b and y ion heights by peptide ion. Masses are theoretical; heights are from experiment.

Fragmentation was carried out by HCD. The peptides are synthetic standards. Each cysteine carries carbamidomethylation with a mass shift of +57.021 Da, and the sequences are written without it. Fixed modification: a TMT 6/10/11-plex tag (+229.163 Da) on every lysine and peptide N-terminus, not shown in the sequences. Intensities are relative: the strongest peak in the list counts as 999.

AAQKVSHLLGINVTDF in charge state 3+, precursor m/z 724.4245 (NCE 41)
#1 m=166.09 i=100 "y1"
#2 m=281.11 i=70 "y2"
#3 m=301.21 i=30 "b1"
#4 m=372.24 i=20 "b2"
#5 m=382.16 i=10 "y3"
#6 m=429.28 i=120 "b4^2"
#7 m=478.82 i=180 "b5^2"
#8 m=500.30 i=20 "b3"
#9 m=522.33 i=649 "b6^2"
#10 m=590.86 i=999 "b7^2"
#11 m=647.41 i=290 "b8^2"
#12 m=703.95 i=120 "b9^2"
#13 m=732.46 i=220 "b10^2"
#14 m=789.00 i=30 "b11^2"
#15 m=846.02 i=60 "b12^2"
#16 m=857.56 i=20 "b4"
#17 m=956.63 i=20 "b5"
#18 m=1043.66 i=30 "b6"

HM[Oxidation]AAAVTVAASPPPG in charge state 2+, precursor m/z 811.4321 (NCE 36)
#1 m=173.09 i=320 "y2"
#2 m=270.14 i=949 "y3"
#3 m=367.20 i=999 "y4"
#4 m=454.23 i=30 "y5"
#5 m=464.25 i=180 "b7^2"
#6 m=513.78 i=20 "b8^2"
#7 m=514.26 i=60 "b2"
#8 m=549.30 i=50 "b9^2"
#9 m=585.30 i=40 "b3"
#10 m=628.34 i=20 "b11^2"
#11 m=656.34 i=90 "b4"
#12 m=727.38 i=160 "b5"
#13 m=773.92 i=30 "b14^2"
#14 m=826.44 i=170 "b6"
#15 m=927.49 i=100 "b7"
#16 m=1026.56 i=70 "b8"
#17 m=1097.60 i=100 "b9"
#18 m=1168.63 i=60 "b10"
#19 m=1255.64 i=40 "y14"

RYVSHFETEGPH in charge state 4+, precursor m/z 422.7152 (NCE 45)
#1 m=156.08 i=999 "y1"
#2 m=193.64 i=190 "b1^2"
#3 m=253.13 i=310 "y2"
#4 m=275.17 i=110 "b2^2"
#5 m=291.50 i=30 "b5^3"
#6 m=310.15 i=240 "y3"
#7 m=324.71 i=80 "b3^2"
#8 m=368.22 i=300 "b4^2"
#9 m=386.27 i=140 "b1"
#10 m=436.75 i=450 "b5^2"
#11 m=439.19 i=50 "y4"
#12 m=510.28 i=40 "b6^2"
#13 m=540.24 i=50 "y5"
#14 m=549.33 i=40 "b2"
#15 m=574.81 i=30 "b7^2"
#16 m=648.40 i=50 "b3"
#17 m=735.44 i=150 "b4"
#18 m=872.49 i=30 "b5"

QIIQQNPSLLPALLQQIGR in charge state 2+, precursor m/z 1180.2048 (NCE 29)
#1 m=358.23 i=333 "b1"
#2 m=471.31 i=555 "b2"
#3 m=584.40 i=555 "b3"
#4 m=712.46 i=444 "b4"
#5 m=714.43 i=111 "y6"
#6 m=840.51 i=444 "b5"
#7 m=954.56 i=888 "b6"
#8 m=995.60 i=999 "y9"
#9 m=1108.68 i=333 "y10"
#10 m=1251.73 i=333 "b9"
#11 m=1364.81 i=666 "b10"
#12 m=1405.85 i=999 "y13"
#13 m=1519.90 i=444 "y14"
#14 m=1647.95 i=333 "y15"
#15 m=1776.01 i=333 "y16"
#16 m=1889.10 i=222 "y17"

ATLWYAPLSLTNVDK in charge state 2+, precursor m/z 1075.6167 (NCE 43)
#1 m=301.21 i=460 "b1"
#2 m=376.28 i=709 "y1"
#3 m=402.26 i=999 "b2"
#4 m=491.30 i=190 "y2"
#5 m=515.34 i=969 "b3"
#6 m=590.37 i=90 "y3"
#7 m=701.42 i=579 "b4"
#8 m=704.41 i=110 "y4"
#9 m=725.41 i=20 "y11^2"
#10 m=805.46 i=110 "y5"
#11 m=864.48 i=320 "b5"
#12 m=918.55 i=40 "y6"
#13 m=935.52 i=160 "b6"
#14 m=1005.58 i=60 "y7"
#15 m=1118.66 i=20 "y8"
#16 m=1215.71 i=90 "y9"
#17 m=1286.75 i=30 "y10"